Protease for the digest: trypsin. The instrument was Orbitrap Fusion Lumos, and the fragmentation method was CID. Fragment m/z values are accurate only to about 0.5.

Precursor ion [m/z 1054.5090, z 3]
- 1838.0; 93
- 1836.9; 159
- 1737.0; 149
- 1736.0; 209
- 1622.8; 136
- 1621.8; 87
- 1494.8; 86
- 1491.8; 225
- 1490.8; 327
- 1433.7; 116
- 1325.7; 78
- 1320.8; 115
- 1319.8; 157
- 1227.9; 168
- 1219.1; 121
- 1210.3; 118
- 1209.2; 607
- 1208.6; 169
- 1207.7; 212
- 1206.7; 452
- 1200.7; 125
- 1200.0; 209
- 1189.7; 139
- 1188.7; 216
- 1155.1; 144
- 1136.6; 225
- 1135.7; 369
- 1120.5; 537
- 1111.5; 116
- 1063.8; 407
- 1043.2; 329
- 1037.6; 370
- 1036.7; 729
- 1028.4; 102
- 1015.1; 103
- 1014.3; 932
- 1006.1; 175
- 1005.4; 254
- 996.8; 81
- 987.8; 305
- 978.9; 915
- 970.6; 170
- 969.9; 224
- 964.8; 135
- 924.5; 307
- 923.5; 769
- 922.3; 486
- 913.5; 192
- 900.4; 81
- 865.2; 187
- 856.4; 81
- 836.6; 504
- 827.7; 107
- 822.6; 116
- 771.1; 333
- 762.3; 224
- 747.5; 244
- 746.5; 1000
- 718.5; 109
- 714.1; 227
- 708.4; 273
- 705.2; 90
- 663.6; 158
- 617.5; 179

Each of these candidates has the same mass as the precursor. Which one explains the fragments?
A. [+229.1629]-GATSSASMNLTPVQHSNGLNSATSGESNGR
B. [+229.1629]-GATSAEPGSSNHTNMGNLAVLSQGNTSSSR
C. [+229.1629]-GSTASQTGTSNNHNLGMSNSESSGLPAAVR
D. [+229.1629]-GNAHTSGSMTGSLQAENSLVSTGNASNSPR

Option B: [+229.1629]-GATSAEPGSSNHTNMGNLAVLSQGNTSSSR.

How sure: 99%
Annotation: 617.5 is b5, 663.6 is b12²⁺, 708.4 is y7, 714.1 is b13²⁺, 718.5 is a6, 746.5 is b6, 747.5 is b6+i, 771.1 is b14²⁺, 827.7 is b15-H2O²⁺, 836.6 is b15²⁺ or y8, 865.2 is b16²⁺, 900.4 is b8, 922.3 is b17²⁺, 923.5 is y9, 924.5 is y9+i, 978.9 is b18²⁺, 987.8 is y19²⁺, 1014.3 is b19²⁺, 1036.7 is y10, 1037.6 is y10+i, 1063.8 is b20²⁺, 1120.5 is b21²⁺, 1135.7 is y11, 1136.6 is y11+i, 1188.7 is b11, 1206.7 is y12, 1207.7 is y12+i, 1227.9 is b23²⁺, 1319.8 is y13, 1320.8 is y13+i, 1325.7 is b12, 1433.7 is y14, 1490.8 is y15, 1491.8 is y15+i, 1621.8 is y16, 1736.0 is y17, 1737.0 is y17+i, 1836.9 is y18, 1838.0 is y18+i